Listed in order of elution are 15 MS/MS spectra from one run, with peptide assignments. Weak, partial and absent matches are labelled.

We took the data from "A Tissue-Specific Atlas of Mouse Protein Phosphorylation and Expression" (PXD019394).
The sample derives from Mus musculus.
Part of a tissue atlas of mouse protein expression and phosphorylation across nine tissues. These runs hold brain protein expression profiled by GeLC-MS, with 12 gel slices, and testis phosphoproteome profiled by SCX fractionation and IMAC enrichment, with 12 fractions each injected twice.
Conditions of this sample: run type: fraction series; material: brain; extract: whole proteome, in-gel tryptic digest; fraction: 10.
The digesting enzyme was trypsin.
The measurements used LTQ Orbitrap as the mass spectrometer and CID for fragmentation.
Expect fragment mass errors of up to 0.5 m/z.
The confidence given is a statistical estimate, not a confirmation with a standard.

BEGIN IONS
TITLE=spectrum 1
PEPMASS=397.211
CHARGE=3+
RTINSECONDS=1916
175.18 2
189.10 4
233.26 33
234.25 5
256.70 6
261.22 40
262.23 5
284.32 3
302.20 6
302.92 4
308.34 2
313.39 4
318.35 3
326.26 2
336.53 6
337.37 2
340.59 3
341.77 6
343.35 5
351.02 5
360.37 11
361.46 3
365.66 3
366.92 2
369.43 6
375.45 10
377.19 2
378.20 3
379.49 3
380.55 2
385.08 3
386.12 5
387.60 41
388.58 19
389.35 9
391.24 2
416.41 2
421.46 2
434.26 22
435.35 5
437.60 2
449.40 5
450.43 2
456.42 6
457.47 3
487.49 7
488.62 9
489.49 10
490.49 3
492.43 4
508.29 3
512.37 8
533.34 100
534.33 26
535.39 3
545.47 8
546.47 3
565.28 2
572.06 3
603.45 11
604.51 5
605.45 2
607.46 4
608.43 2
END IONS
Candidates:
  LFNLDVPESR (good)
Explained peaks: b2 = 261.22; a2 = 233.26; b5 = 603.45; b3 = 375.45; b4 or y4 = 488.62; b5 isotope = 604.51

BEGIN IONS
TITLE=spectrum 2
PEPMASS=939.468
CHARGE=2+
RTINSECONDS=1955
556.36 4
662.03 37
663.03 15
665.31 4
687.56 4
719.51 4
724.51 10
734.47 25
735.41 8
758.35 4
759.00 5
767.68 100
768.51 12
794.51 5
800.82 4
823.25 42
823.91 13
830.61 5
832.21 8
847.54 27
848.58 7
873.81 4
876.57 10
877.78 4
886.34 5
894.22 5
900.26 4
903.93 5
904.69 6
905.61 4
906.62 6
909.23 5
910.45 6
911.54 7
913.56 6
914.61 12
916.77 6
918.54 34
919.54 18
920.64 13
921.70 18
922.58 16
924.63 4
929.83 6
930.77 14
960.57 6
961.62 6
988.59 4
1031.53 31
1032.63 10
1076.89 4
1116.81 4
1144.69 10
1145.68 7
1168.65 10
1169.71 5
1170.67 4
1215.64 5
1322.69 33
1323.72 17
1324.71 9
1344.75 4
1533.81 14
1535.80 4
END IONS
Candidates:
  SKEPNPGHLAIAQC(+57.02)EAR (firm)
Explained peaks: y14^2 = 767.68; y15-18^2 = 823.25; y12^2 = 662.03; y8 = 918.54; y12 = 1322.69; y9 = 1031.53; y7 or b8 = 847.54; y6 = 734.47; y8 isotope = 919.54; y12 isotope = 1323.72; y14 = 1533.81; precursor-18^2 = 930.77; y10 = 1168.65; b11 = 1144.69; y9 isotope = 1032.63; y15^2 = 832.21; y6 isotope = 735.41; b11 isotope = 1145.68; b9 = 960.57; y10 isotope = 1169.71; b12 = 1215.64; b5 = 556.36

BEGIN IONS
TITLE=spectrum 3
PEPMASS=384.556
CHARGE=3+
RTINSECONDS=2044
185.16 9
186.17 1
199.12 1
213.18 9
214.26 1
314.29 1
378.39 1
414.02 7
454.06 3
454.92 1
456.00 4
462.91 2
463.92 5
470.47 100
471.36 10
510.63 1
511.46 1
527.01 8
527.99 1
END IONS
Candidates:
  KILTPEASHR (tentative)
Explained peaks: y4 = 470.47; y4 isotope = 471.36; y8^2 = 456.00

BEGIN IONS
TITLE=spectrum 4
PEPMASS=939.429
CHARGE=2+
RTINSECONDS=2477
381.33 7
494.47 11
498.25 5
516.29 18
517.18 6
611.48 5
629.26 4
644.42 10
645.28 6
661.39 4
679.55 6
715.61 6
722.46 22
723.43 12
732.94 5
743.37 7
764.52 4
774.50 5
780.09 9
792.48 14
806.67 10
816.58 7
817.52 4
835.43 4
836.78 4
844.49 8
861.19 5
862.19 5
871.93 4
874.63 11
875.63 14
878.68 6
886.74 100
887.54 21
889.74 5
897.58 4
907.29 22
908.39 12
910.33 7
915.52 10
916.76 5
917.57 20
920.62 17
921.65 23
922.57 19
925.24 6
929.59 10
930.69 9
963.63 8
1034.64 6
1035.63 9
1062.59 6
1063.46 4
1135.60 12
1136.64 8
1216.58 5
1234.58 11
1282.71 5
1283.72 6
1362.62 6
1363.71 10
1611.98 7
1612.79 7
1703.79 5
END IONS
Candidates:
  HEEEAFTAFTAKPEDR (good)
Explained peaks: y4 = 516.29; y10 = 1135.60; b11 = 1234.58; y5 = 644.42; y14^2 = 806.67; b8 = 915.52; y8 = 963.63; y10 isotope = 1136.64; b7 = 844.49; b6 = 743.37; y7 = 816.58; y9 = 1034.64; y6 = 715.61; b9 = 1062.59; b12 = 1362.62; y4 isotope = 517.18; y11 = 1282.71; y4-18 = 498.25; b11-18 = 1216.58; b15 = 1703.79; y13-18^2 = 732.94; b9 isotope = 1063.46; y7 isotope = 817.52

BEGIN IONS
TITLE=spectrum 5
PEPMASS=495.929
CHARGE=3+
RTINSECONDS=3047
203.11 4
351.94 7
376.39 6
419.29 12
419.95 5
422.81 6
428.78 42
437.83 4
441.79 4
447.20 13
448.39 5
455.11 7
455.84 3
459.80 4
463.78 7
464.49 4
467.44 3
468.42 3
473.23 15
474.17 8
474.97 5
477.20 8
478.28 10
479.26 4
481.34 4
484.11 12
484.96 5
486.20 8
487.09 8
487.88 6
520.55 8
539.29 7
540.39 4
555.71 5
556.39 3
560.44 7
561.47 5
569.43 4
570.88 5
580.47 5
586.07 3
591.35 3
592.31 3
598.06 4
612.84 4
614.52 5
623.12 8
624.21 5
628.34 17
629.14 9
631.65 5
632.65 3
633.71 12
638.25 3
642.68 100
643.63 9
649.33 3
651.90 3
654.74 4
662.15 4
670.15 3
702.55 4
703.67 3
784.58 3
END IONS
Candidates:
  AMPSNSPVAALAATGK (good)
Explained peaks: y14^2 = 642.68; a5 = 473.23; y5 = 447.20; b5-17 or y11-18^2 = 484.11; b9-18^2 = 419.29; b11^2 = 520.55; y6 = 560.44; y4 = 376.39; y5 isotope = 448.39; y8 = 702.55; b2 = 203.11

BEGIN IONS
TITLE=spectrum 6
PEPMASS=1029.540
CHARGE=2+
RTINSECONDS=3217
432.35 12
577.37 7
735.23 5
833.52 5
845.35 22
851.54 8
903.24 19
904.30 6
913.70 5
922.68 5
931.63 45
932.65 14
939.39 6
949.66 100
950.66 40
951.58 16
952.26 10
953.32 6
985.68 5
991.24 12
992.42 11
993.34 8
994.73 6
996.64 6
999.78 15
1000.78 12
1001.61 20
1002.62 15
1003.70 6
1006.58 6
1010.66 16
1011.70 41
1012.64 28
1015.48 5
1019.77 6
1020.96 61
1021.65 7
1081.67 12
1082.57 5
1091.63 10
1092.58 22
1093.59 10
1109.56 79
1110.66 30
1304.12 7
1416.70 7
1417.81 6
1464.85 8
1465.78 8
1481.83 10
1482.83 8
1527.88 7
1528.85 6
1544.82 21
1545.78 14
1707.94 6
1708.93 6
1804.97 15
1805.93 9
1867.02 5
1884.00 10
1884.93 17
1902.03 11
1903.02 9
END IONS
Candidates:
  RPPPEQQFEPPLQPLER (firm)
Explained peaks: y8 = 949.66; b9 = 1109.56; precursor-18^2 = 1020.96; y8 isotope = 950.66; b9 isotope = 1110.66; b9-17 = 1092.58; b13 = 1544.82; y15^2 = 903.24; y16-17 = 1884.93; y15 = 1804.97; b13 isotope = 1545.78; a9 = 1081.67; y16 = 1902.03; b16 = 1884.00; y12 = 1481.83; b9-18 = 1091.63; b9-17 isotope = 1093.59; y15 isotope = 1805.93; y16 isotope = 1903.02; y12-17 = 1464.85; y12 isotope = 1482.83; y12-17 isotope = 1465.78; b12 = 1416.70; b5 = 577.37; b13-17 = 1527.88; y14 isotope = 1708.93; b12 isotope = 1417.81; y14 = 1707.94; b13-17 isotope = 1528.85; b7 = 833.52; b16-17 = 1867.02

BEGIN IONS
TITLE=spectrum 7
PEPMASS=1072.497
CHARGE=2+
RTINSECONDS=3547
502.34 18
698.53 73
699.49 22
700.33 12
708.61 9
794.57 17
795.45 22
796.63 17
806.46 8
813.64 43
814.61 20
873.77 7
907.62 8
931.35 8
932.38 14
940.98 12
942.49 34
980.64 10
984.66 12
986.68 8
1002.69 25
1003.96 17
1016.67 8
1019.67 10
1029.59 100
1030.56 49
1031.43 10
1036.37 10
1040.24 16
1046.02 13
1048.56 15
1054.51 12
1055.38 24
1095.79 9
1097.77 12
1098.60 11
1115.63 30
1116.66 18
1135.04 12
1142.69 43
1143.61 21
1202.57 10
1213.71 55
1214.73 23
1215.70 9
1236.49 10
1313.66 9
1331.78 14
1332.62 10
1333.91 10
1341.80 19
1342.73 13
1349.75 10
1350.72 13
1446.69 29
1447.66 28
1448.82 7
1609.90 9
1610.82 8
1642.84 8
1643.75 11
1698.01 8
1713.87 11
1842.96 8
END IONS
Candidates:
  LGDEDSWQALSEDPVAQQR (firm)
Explained peaks: y9 = 1029.59; y6 = 698.53; y11 = 1213.71; y9 isotope = 1030.56; y7 = 813.64; y10 = 1142.69; y8 = 942.49; b10 = 1115.63; b13 = 1446.69; b13 isotope = 1447.66; y11 isotope = 1214.73; y7-18 = 795.45; y6 isotope = 699.49; y10 isotope = 1143.61; y7 isotope = 814.61; y12 = 1341.80; b10 isotope = 1116.66; y4 = 502.34; b12 = 1331.78; y12 isotope = 1342.73; b16 = 1713.87; b12 isotope = 1332.62; b11 = 1202.57; b12-18 = 1313.66; b15 = 1642.84; b8 = 931.35

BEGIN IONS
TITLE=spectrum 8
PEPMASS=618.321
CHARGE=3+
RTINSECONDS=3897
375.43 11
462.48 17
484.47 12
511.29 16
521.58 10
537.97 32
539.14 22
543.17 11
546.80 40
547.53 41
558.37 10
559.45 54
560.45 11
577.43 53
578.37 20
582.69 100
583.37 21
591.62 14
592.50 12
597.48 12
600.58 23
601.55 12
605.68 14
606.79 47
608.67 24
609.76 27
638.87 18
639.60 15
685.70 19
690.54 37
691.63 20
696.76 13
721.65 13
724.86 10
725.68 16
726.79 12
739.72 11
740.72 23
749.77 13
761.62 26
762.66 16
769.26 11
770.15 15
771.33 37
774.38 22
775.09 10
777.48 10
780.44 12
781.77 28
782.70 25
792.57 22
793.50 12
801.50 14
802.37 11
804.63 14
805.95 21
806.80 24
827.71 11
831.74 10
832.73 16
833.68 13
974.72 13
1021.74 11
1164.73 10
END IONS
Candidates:
  SGPAPEPSGGLAAALDSSLR (firm)
Explained peaks: b14^2 = 582.69; y5-18 = 559.45; y5 = 577.43; b13^2 = 546.80; y6 = 690.54; y16^2 = 771.33; y13^2 = 609.76; y7 = 761.62; y17^2 = 806.80; y6 isotope = 691.63; y5 isotope = 578.37; b15^2 = 638.87; y4 = 462.48; b12^2 or a6 = 511.29; y7 isotope = 762.66; y8 = 832.73; b16^2 = 696.76; b9 = 780.44; b12 = 1021.74; y5-18 isotope = 560.45; y3 = 375.43

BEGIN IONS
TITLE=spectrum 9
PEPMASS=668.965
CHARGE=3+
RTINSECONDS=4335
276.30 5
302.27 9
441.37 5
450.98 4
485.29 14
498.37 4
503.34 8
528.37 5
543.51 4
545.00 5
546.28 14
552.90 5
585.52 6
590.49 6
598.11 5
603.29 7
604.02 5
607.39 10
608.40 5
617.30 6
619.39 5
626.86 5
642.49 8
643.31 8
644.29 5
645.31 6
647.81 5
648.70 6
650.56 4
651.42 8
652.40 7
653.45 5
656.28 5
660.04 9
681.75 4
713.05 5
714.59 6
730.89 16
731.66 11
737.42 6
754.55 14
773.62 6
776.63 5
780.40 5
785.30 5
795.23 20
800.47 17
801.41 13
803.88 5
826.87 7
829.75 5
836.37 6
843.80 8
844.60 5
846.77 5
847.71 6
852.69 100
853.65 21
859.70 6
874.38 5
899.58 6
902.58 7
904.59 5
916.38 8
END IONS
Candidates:
  SDVPVYDGSWVEWYM(+15.99)R (firm)
Explained peaks: y13^2 = 852.69; y5 = 800.47; y11^2 = 754.55; y3 = 485.29; b3 = 302.27; b6-18 = 643.31; y6 = 899.58; b5 = 498.37

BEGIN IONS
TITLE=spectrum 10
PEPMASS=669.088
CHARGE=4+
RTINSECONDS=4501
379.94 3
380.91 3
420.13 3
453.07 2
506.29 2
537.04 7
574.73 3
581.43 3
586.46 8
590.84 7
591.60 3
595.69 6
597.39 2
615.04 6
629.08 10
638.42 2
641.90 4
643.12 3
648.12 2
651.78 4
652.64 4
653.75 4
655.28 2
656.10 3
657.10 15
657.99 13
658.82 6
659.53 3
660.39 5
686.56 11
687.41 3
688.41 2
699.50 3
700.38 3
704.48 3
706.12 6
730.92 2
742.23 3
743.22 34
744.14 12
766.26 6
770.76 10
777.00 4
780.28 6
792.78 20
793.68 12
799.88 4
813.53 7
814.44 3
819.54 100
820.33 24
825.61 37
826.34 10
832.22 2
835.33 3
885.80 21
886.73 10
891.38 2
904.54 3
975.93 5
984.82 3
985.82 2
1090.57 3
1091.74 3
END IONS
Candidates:
  TVFTEQPTWVIDPIDGTTNFVHR (good)
Explained peaks: y13^2 = 743.22; y15^2 = 885.80; y14^2 = 792.78; y17^3 = 657.10; y12^2 = 686.56; y11^2 = 629.08; b8 = 904.54; b9 = 1090.57

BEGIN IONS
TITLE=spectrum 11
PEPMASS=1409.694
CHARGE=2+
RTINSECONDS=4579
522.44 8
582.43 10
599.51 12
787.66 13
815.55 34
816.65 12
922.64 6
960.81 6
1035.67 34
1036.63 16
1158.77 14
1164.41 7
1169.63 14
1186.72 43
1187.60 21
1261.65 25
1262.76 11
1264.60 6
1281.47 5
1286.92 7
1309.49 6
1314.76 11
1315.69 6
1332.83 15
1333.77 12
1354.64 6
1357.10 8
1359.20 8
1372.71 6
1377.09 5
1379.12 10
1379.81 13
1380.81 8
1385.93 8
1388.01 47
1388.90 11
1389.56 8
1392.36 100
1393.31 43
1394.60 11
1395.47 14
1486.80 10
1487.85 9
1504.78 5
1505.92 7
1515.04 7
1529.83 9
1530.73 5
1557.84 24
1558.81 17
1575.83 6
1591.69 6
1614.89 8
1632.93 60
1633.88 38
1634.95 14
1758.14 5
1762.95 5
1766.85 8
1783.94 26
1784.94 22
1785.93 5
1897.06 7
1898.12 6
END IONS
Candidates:
  RLSLESEGANEGATAAPELSALEEAFR (good)
Explained peaks: y16 = 1632.93; b11 = 1186.72; y16 isotope = 1633.88; b7 = 815.55; y9 = 1035.67; b18 = 1783.94; y11 = 1261.65; b16 = 1557.84; b18 isotope = 1784.94; b11 isotope = 1187.60; b16 isotope = 1558.81; y9 isotope = 1036.63; y12 = 1332.83; b11-17 = 1169.63; a11 = 1158.77; a7 = 787.66; b7 isotope = 816.65; y12 isotope = 1333.77; b5 = 599.51; b13 = 1314.76; y11 isotope = 1262.76; b15 = 1486.80; b5-17 = 582.43; a16 = 1529.83; y16-18 = 1614.89; y13-18 = 1385.93; y4 = 522.44; b18-17 = 1766.85; b19 = 1897.06; y8 = 922.64; y15 = 1575.83; b19 isotope = 1898.12; y14 = 1504.78

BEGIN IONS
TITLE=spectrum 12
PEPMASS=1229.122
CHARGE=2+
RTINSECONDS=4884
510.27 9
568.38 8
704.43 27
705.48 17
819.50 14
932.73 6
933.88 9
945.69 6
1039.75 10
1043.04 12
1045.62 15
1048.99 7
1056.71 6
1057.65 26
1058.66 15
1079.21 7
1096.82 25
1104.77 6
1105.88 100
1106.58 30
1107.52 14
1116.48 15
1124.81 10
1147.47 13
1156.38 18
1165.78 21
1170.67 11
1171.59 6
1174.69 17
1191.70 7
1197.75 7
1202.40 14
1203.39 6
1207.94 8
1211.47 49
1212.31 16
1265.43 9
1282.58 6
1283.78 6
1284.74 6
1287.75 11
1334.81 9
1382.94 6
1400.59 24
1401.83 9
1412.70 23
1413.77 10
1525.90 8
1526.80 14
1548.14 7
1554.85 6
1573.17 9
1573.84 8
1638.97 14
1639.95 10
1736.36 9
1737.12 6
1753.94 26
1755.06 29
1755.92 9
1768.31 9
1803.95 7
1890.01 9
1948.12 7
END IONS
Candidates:
  LLFGHSTEGDILELIDGHFDTK (firm)
Explained peaks: b20^2 = 1105.88; b16 isotope = 1755.06; y6 = 704.43; b10 = 1057.65; b16 = 1753.94; b13 = 1412.70; b21^2 = 1156.38; y10 = 1174.69; y9 = 1045.62; b10 isotope = 1058.66; y7 = 819.50; b15 = 1638.97; y11 = 1287.75; b11 = 1170.67; b13 isotope = 1413.77; b15 isotope = 1639.95; y17 = 1890.01; y4 = 510.27; b14 = 1525.90; b5 = 568.38; b18 = 1948.12; y14-18 = 1554.85; y12-18 = 1382.94; b11 isotope = 1171.59; y17^2 = 945.69; b12 isotope = 1284.74; b12 = 1283.78

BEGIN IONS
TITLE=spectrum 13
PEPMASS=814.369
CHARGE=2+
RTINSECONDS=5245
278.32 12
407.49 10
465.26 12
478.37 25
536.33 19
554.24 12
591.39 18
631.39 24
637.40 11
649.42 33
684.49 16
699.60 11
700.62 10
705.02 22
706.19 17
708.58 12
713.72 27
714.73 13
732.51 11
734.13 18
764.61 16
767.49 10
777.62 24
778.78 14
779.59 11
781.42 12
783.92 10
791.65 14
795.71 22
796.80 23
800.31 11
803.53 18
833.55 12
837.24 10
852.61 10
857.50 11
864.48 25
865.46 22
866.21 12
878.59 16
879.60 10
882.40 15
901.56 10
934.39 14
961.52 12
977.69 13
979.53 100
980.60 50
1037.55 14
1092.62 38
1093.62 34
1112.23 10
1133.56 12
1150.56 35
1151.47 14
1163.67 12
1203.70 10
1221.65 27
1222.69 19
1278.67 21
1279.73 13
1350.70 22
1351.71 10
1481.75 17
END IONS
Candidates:
  DSFDALDSWLAEMK (firm)
Explained peaks: y8 = 979.53; y8 isotope = 980.60; y9 = 1092.62; b10 = 1150.56; y9 isotope = 1093.62; b6 = 649.42; b11 = 1221.65; y12^2 = 713.72; y7 = 864.48; y4 = 478.37; y6 = 777.62; b6-18 = 631.39; b12 = 1350.70; y11 = 1278.67; b5 = 536.33; b11 isotope = 1222.69; y5 = 591.39; b13 = 1481.75; b10 isotope = 1151.47; y6 isotope = 778.78; b9 = 1037.55; y11 isotope = 1279.73; y8-18 = 961.52; y2 = 278.32; b4 = 465.26; y10 = 1163.67; b11-18 = 1203.70; b12 isotope = 1351.71

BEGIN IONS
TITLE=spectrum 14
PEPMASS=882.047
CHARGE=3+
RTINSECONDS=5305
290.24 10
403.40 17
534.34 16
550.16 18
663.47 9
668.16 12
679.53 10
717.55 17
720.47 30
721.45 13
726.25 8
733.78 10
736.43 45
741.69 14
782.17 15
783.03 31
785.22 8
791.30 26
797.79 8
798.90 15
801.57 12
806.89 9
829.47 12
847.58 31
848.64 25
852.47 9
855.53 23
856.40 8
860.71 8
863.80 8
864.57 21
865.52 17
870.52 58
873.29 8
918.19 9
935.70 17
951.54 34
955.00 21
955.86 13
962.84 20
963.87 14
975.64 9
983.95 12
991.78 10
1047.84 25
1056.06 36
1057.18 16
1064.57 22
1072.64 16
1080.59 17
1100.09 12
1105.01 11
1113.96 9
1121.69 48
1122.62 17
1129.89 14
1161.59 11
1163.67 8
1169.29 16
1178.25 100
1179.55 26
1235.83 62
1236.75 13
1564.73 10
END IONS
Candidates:
  ELHDMFMDMAMLVESQGEM(+15.99)IDR (tentative)
  ELHDMFMDM(+15.99)AMLVESQGEMIDR (speculative)
  ELHDMFM(+15.99)DMAMLVESQGEMIDR (speculative)
  ELHDMFMDMAM(+15.99)LVESQGEMIDR (speculative)
The site of the modification is ambiguous.
Explained peaks (top candidate): b20^2 = 1178.25; b21^2 = 1235.83; b19^2 = 1121.69; y6 = 736.43; y8 = 951.54; b13^2 = 783.03; b14^2 = 847.58; y10 = 1179.55; b16^2 = 955.00; y7 = 864.57; y4 = 550.16; y3 = 403.40; y9 = 1080.59; b20-18^2 = 1169.29; y20^3 = 801.57; y10-18 = 1161.59; y5 = 679.53; b12^2 = 733.78; y2 = 290.24; b13 = 1564.73

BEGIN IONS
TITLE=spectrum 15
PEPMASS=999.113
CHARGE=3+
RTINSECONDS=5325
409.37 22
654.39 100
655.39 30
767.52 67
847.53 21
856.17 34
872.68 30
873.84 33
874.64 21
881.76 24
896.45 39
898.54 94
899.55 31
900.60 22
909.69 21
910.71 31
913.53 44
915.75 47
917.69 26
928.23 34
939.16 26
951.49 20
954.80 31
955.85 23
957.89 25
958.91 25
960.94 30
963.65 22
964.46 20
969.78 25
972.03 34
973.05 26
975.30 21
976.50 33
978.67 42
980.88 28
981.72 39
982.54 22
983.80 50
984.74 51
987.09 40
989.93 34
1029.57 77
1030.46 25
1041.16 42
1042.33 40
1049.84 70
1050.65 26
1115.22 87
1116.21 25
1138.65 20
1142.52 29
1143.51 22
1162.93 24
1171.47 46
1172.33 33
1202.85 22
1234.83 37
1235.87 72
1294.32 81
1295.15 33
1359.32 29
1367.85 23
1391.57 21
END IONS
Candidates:
  QALVNSNWSSFNDETC(+57.02)LMMINMFDK (good)
Explained peaks: y5 = 654.39; y7 = 898.54; b19^2 = 1115.22; b22^2 = 1294.32; y8 = 1029.57; y20^2 = 1235.87; b18^2 = 1049.84; y6 = 767.52; b20^2 = 1171.47; b8 = 913.53; y7 isotope = 899.55; y5 isotope = 655.39; y9 = 1142.52; y8 isotope = 1030.46; y14^2 = 881.76; b23^2 = 1367.85; y9 isotope = 1143.51; y3 = 409.37; b15^2 = 847.53; b17-18^2 = 975.30